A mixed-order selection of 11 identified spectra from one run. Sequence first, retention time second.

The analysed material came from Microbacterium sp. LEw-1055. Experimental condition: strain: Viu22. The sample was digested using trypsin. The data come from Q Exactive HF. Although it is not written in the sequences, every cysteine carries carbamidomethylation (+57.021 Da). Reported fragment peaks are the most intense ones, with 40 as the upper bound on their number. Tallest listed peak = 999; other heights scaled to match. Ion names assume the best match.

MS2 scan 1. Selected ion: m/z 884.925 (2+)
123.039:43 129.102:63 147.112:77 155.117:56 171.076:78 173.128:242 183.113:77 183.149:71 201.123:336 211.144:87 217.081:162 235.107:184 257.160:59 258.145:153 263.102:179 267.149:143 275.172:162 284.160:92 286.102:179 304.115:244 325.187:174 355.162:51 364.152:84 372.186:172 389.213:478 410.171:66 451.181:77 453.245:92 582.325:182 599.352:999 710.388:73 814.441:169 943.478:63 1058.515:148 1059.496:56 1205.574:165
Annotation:
129.102: y1-H2O
147.112: y1
173.128: a2
183.113: b2-H2O
183.149: internal PL-CO
201.123: b2
211.144: internal PL
217.081: internal TD
235.107: internal DF-CO
257.160: y2-H2O
258.145: y2-NH3
263.102: internal DF
275.172: y2
284.160: b3-H2O
286.102: internal STD-H2O
304.115: internal STD
325.187: internal PLN
364.152: internal TDF
372.186: y3-NH3
389.213: y3
410.171: internal DFF
451.181: internal STDF
453.245: internal QPLN
582.325: y5-NH3
599.352: y5
710.388: y6-NH3
814.441: y7
943.478: y8
1058.515: y9
1205.574: y10
Best hit: LSTDFFDESQPLNQK 99%
RT (min): 82.6

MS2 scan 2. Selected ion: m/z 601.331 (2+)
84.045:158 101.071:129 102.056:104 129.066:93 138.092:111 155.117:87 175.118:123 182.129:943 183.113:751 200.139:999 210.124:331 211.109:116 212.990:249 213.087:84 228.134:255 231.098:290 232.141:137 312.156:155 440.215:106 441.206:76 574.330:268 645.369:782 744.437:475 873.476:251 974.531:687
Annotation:
84.045: Imm-E-H2O
101.071: a1
102.056: Imm-E
175.118: y1
200.139: a2
210.124: b2-H2O
211.109: b2-NH3
213.087: internal TE-H2O
228.134: b2
231.098: internal TE
232.141: y2
312.156: b3-NH3
440.215: b4-H2O
574.330: y5
645.369: y6
744.437: y7
873.476: y8
974.531: y9
Best hit: QVTEVATQIGR 99%
RT (min): 41.9

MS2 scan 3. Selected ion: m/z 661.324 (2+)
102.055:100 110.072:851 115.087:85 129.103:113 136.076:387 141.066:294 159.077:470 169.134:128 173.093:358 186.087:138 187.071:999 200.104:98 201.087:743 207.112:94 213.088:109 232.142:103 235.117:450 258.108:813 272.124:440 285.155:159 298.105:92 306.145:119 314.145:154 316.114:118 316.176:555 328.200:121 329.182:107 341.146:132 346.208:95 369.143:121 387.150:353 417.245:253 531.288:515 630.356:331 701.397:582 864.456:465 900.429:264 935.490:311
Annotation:
102.055: Imm-E
129.103: y1-H2O
136.076: Imm-Y
159.077: a2
173.093: internal AE-CO
186.087: internal NA
187.071: b2
200.104: internal AQ
201.087: internal AE
258.108: b3
272.124: internal AEA
285.155: internal AVN
298.105: internal DAE-H2O
306.145: internal AYA
314.145: internal NAQ
316.114: internal DAE
328.200: y3-H2O
329.182: y3-NH3
346.208: y3
369.143: b4-H2O
387.150: b4
417.245: y4
531.288: y5
630.356: y6
701.397: y7
864.456: y8
935.490: y9
Best hit: ADAEAYAVNAQAK 99%
RT (min): 34.6

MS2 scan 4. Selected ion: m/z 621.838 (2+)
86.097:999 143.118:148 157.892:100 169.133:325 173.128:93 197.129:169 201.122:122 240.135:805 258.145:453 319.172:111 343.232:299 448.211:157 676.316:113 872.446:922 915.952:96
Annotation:
86.097: Imm-L/I
169.133: internal PV-CO
173.128: a2
197.129: internal PV
201.122: b2
240.135: b3-H2O
258.145: b3
319.172: y3
448.211: y4
676.316: y6
872.446: y8
Best hit: ISGLPVIDESGR 99%
RT (min): 70.7

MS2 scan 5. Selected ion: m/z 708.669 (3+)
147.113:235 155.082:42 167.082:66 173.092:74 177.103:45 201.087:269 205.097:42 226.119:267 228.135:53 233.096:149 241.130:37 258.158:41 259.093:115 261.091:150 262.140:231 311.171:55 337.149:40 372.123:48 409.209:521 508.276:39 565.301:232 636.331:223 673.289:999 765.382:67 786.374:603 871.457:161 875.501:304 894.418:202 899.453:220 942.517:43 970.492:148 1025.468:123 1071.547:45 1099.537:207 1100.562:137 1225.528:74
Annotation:
147.113: y1
173.092: internal AE-CO
201.087: internal AE
228.135: internal AGV
233.096: internal EM-CO
241.130: b2-NH3
258.158: b2
259.093: internal EE
261.091: internal EM
262.140: y2
337.149: b6 2+
409.209: y3
508.276: y4
565.301: y5
636.331: y6
673.289: b6
765.382: y7
786.374: b7
871.457: a8
894.418: y8
899.453: b8
970.492: b9
1025.468: y9
1071.547: a10
1099.537: b10
1225.528: y11
Best hit: TREGNDLIAEMEEAGVFDK 99%
RT (min): 97.8

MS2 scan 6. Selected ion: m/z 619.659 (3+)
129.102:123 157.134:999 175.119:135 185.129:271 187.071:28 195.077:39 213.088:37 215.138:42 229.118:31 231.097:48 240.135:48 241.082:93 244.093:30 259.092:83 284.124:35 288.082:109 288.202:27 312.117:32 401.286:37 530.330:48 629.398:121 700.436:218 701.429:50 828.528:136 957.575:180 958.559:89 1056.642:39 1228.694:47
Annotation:
157.134: a2
175.119: y1
185.129: b2
187.071: internal AD
229.118: internal VE
231.097: internal EE-CO
241.082: internal EE-H2O
244.093: internal ADG
259.092: internal EE
288.082: internal DGD
288.202: y2
401.286: y3
530.330: y4
629.398: y5
700.436: y6
828.528: y7
957.575: y8
1056.642: y9
1228.694: y11
Best hit: ALEEADGDVEKAVEILR 99%
RT (min): 87.8

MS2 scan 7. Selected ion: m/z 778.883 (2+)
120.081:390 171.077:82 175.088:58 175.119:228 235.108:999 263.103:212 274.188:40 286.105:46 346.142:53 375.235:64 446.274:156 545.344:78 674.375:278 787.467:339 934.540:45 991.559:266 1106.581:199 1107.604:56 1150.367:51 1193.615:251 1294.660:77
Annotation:
120.081: Imm-F
175.119: y1
235.108: a2
263.103: b2
274.188: y2
346.142: b3-H2O
375.235: y3
446.274: y4
545.344: y5
674.375: y6
787.467: y7
934.540: y8
991.559: y9
1106.581: y10
1193.615: y11
1294.660: y12
Best hit: DFTSDGFIEVATVR 99%
RT (min): 98.9

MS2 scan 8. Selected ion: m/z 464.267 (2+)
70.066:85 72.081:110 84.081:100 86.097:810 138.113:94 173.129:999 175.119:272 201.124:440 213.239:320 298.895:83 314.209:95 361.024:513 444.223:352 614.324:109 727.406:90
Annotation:
70.066: Imm-P
72.081: Imm-V
86.097: Imm-L/I
173.129: a2
175.119: y1
201.124: b2
314.209: b3
444.223: y4
614.324: y6
727.406: y7
Best hit: SILAVGPDR 99%
RT (min): 51.4

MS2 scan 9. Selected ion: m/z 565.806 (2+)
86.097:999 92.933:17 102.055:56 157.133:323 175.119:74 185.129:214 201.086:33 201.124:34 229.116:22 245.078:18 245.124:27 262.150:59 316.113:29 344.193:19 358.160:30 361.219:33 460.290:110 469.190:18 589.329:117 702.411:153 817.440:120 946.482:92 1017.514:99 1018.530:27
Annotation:
86.097: Imm-L/I
102.055: Imm-E
157.133: a2
175.119: y1
185.129: b2
201.086: internal AE
201.124: internal DL-CO
229.116: internal DL
245.078: internal ED
245.124: y2-NH3
262.150: y2
316.113: internal AED
344.193: y3-NH3
358.160: internal EDL
361.219: y3
460.290: y4
589.329: y5
702.411: y6
817.440: y7
946.482: y8
1017.514: y9
Best hit: IAEDLEVVSR 99%
RT (min): 55.0

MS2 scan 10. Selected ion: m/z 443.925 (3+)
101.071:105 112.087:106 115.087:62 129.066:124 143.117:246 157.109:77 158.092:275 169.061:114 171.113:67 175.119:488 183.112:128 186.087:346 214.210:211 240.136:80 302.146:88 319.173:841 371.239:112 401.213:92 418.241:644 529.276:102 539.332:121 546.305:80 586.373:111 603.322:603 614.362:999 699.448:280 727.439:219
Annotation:
101.071: Imm-Q
112.087: Imm-R-NH3
143.117: internal GL-CO
157.109: y1-H2O
158.092: y1-NH3
171.113: internal GL
175.119: y1
186.087: internal GQ
302.146: y3-NH3
319.173: y3
371.239: b3
401.213: y4-NH3
418.241: y4
529.276: y5-NH3
539.332: b5-H2O
546.305: y5
603.322: y6
614.362: b6
699.448: a7
727.439: b7
Best hit: RITVSGLGQVGSR 99%
RT (min): 45.6

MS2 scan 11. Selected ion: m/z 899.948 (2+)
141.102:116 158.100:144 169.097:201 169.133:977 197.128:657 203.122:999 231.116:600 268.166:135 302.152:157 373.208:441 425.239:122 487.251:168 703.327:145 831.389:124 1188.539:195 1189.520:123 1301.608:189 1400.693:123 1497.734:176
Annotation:
141.102: internal AP-CO
169.097: internal AP
169.133: internal PV-CO
197.128: internal PV
203.122: a2
231.116: b2
268.166: internal VAP
302.152: b3
373.208: y3
425.239: internal PVLD
487.251: y4
703.327: y6
831.389: y7
1188.539: y10
1400.693: y12
1497.734: y13
Best hit: MVAPVLDEIQSENPEK 99%
RT (min): 83.2